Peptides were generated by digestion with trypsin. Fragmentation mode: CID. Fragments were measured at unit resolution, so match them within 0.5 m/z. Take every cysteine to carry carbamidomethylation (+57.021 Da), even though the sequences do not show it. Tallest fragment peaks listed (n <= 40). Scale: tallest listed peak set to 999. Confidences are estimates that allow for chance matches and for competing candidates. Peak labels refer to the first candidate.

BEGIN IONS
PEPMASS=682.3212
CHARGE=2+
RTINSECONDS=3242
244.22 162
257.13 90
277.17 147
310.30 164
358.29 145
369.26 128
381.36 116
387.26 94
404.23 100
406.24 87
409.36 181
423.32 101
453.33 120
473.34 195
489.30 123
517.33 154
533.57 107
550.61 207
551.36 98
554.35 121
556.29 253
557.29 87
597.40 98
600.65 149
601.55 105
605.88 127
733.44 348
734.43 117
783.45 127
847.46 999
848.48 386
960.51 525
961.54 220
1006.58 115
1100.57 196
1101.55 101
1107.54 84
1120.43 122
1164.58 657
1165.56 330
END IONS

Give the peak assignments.
y2	244.22
b3	257.13
y3	358.29
b4-NH3	387.26
b4	404.23
y4	473.34
a5	489.30
b5	517.33
y9++	554.35
y6	733.44
y6 iso1	734.43
y7	847.46
y7 iso1	848.48
y8	960.51
y8 iso1	961.54
b9	1006.58
y9	1107.54
b10	1120.43
y10	1164.58
y10 iso1	1165.56

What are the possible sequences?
{"AQGM[+15.9949]INLM[+15.9949]DNPK": 0.99}

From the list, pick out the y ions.
y2, y3, y4, y6, y7, y8, y9 and y10.

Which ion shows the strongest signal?
The signal at m/z 847.46 is annotated y7: the last 7 residues (NLMDNPK), charge 1+.